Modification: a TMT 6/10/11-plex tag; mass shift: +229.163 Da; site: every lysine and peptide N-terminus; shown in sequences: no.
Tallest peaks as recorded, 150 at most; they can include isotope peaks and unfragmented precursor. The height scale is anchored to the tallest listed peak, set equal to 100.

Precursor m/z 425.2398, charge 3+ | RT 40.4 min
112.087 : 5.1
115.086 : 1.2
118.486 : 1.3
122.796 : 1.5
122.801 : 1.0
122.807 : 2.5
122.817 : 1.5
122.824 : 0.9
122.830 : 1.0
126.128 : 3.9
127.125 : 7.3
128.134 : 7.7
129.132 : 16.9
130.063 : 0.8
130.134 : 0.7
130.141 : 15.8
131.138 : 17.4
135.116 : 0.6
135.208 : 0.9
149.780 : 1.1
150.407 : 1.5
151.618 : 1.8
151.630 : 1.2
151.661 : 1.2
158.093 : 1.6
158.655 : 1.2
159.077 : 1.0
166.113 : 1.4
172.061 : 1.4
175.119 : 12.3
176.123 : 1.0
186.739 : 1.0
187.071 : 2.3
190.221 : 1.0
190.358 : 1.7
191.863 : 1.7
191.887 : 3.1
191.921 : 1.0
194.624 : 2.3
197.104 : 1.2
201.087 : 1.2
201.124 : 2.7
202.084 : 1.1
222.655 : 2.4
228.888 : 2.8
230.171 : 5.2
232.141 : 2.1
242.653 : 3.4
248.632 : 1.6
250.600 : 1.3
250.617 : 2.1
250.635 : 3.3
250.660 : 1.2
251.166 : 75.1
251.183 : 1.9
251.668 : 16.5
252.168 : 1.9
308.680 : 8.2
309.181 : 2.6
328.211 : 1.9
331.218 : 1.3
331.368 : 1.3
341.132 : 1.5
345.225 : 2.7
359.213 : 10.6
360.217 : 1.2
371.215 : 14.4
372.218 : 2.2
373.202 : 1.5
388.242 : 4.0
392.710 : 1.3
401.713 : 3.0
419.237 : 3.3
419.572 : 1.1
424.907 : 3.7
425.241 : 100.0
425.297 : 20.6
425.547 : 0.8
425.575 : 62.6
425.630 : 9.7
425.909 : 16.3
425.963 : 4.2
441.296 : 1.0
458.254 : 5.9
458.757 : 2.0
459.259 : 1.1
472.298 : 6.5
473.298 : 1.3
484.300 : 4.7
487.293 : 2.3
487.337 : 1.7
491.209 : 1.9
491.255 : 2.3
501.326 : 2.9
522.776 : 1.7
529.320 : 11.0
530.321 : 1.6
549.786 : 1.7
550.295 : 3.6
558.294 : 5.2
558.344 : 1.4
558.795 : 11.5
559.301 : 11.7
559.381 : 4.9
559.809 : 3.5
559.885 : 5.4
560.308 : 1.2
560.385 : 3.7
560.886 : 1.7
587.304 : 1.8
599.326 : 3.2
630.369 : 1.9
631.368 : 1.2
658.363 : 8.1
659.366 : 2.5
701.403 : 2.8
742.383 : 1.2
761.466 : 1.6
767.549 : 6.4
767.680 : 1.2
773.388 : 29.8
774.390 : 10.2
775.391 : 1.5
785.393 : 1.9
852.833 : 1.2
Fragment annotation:
175.119	y1 +R
331.218	y2 +R
166.113	y2++
388.242	y3 +G
194.624	y3++
501.326	y4 +I
251.166	y4++
308.680	y5++ +D
373.202	y6++ +E
401.713	y7++ +G
458.254	y8++ +I
359.213	b1 +E
472.298	b2 +I
529.320	b3 +G
658.363	b4 +E
773.388	b5 +D
158.093	y1-NH3
371.215	y3-NH3
484.300	y4-NH3
242.653	y4-NH3++
599.326	y5-NH3
785.393	y7-NH3
392.710	y7-H2O++
630.369	a4
419.237	parent-H2O+++
425.241	parent+++
159.077	int GE-CO
187.071	int GE
112.087	R-NH3 immonium
230.171	cleaved tag
126.128	reporter ion
127.125	reporter ion
128.134	reporter ion
129.132	reporter ion
130.134	reporter ion
130.141	reporter ion
131.138	reporter ion
176.123	y1 13C
251.668	y4++ 13C
252.168	y4++ 13C2
309.181	y5++ 13C
360.217	b1 13C
372.218	y3-NH3 13C
419.572	parent-H2O+++ 13C
425.575	parent+++ 13C
425.909	parent+++ 13C2
458.757	y8++ 13C
459.259	y8++ 13C2
473.298	b2 13C
530.321	b3 13C
631.368	a4 13C
659.366	b4 13C
774.390	b5 13C
775.391	b5 13C2
ID: EIGEDIGRR - confident
Modified residues: only the fixed ones
Chemical formula: C50[13C]4H93N16[15N]O18
Matched intensity: 74%
Cleavages seen: 8 of 8
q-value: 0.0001
Order not fixed by the main ion series: none

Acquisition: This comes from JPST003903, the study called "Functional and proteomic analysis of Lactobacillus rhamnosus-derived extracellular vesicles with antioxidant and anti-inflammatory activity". Sample species: Lacticaseibacillus rhamnosus. Sample conditions: strain: BS-Pro-8 (KCTC 15876BP); material: bacterial vesicles (extracellular vesicles and cell-derived vesicles, pooled); method: TMT 6-plex, nano-LC C18, Orbitrap Exploris 480; tmt channels: extracellular vesicles and cell-derived vesicles. The protease here was trypsin. The peptide ions were fragmented by HCD.